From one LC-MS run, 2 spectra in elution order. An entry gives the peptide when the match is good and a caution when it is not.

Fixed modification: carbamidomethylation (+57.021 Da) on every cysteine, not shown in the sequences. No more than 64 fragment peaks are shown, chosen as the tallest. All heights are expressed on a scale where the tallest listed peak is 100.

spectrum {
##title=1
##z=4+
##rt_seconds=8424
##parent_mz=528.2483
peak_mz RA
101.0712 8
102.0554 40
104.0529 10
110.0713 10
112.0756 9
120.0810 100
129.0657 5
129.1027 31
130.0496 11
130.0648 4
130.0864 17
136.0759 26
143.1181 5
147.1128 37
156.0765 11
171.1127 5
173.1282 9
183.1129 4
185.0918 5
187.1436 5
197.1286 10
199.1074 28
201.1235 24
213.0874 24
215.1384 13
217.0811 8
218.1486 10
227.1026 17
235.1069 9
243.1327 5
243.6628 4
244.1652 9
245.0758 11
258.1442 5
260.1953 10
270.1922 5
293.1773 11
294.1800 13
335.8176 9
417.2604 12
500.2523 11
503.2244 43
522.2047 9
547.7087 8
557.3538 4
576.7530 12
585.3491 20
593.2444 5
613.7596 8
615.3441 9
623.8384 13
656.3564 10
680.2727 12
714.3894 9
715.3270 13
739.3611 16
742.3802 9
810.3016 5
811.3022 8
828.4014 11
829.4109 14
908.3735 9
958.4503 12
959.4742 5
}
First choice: LRFPAEDEFPDLSAHN[+0.9840]NH
Match probability: 55%
Close rivals: LRFPAEDEFPDLSAHNN[+0.9840]H (40%)
Too few site-determining ions to place the modification firmly.
Explained peaks for the leading candidate:
- immonium E, 102.0554
- immonium H, 110.0713
- immonium F, 120.0810
- y1, 156.0765
- b2, 270.1922
- b5 2+, 293.1773
- y9 3+, 335.8176
- b3, 417.2604
- y9 2+, 503.2244
- y4, 522.2047
- a5, 557.3538
- y10 2+, 576.7530
- b5, 585.3491
- y5, 593.2444
- y6, 680.2727
- b6, 714.3894
- b7, 829.4109
- y8, 908.3735
- b8, 958.4503

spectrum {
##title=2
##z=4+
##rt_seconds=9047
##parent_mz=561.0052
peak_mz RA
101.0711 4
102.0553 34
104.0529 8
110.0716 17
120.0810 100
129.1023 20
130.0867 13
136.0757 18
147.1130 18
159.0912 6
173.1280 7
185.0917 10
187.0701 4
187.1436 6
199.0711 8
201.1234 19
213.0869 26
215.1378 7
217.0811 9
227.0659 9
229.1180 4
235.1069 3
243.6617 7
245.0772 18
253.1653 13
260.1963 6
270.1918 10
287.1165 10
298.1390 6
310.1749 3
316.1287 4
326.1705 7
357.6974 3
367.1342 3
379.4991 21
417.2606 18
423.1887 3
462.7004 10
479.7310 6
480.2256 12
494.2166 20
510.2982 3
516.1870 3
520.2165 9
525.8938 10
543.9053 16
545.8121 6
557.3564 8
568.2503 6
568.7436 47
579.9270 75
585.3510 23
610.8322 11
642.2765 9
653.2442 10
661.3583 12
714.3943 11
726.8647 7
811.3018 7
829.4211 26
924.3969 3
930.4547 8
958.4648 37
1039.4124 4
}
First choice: LRFPAEDEFPDLSAHN[+0.9840]NHM
Match probability: 60%
Close rivals: LRFPAEDEFPDLSAHNN[+0.9840]HM (40%)
Too few site-determining ions to place the modification firmly.
Explained peaks for the leading candidate:
- immonium E, 102.0553
- immonium M, 104.0529
- immonium H, 110.0716
- immonium F, 120.0810
- int(LS-CO), 173.1280
- int(PD-CO), 185.0917
- int(LS), 201.1234
- int(PD), 213.0869
- int(ED-CO), 217.0811
- int(ED-H2O), 227.0659
- int(DL), 229.1180
- int(ED), 245.0772
- b2-NH3, 253.1653
- b2, 270.1918
- y2, 287.1165
- int(PAE), 298.1390
- int(PDL), 326.1705
- b6 2+, 357.6974
- int(HN[+0.9840]N), 367.1342
- y10 3+, 379.4991
- b3, 417.2606
- y8 2+, 462.7004
- b8 2+, 479.7310
- y4, 516.1870
- y9 2+, 520.2165
- a5, 557.3564
- y10 2+, 568.7436
- b5, 585.3510
- y11 2+, 642.2765
- y5, 653.2442
- b6, 714.3943
- b7, 829.4211
- y8, 924.3969
- b8, 958.4648
- y9, 1039.4124

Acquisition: The sample under study is from Homo sapiens. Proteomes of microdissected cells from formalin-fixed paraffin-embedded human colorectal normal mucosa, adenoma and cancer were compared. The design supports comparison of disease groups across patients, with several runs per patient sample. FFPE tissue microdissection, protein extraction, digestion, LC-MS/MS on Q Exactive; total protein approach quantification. Experimental condition: material: colorectal tissue, microdissected cells (FFPE); clinical group: adenoma. Ion dissociation was performed by HCD.